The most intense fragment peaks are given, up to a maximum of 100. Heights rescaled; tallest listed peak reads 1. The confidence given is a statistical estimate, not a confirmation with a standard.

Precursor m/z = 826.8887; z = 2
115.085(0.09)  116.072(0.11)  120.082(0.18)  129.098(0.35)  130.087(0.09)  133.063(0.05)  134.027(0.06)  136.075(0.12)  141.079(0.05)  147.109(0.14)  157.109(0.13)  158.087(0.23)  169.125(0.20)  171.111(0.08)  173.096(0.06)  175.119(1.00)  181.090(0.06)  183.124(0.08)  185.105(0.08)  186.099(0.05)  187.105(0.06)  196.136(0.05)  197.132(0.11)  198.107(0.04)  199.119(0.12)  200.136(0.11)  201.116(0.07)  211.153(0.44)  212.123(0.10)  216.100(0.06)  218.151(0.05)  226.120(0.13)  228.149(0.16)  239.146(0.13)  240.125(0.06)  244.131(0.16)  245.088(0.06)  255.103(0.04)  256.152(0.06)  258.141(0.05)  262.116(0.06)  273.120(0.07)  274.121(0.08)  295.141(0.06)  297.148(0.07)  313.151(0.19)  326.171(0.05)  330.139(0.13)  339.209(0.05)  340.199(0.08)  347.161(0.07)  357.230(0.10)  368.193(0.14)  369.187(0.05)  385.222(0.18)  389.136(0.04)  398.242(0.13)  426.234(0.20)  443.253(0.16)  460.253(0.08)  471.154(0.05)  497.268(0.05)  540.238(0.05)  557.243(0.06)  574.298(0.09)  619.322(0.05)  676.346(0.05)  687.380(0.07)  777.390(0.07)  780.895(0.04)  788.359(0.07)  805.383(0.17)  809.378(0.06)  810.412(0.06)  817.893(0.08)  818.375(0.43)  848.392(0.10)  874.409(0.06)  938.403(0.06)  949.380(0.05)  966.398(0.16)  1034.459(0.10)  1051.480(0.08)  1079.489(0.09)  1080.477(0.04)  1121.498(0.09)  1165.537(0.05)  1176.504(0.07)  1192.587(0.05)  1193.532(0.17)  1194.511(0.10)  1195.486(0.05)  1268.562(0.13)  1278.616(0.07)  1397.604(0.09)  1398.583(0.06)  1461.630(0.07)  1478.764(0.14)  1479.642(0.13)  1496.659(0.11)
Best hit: not identified
Neutral mass: 1651.763 Da

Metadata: The sample analysed here came from Mus musculus. Sample conditions: strain: C57BL/6J; material: retina; extract: global proteome (no glycan enrichment). Digested with trypsin. Data acquired on LTQ Orbitrap Velos.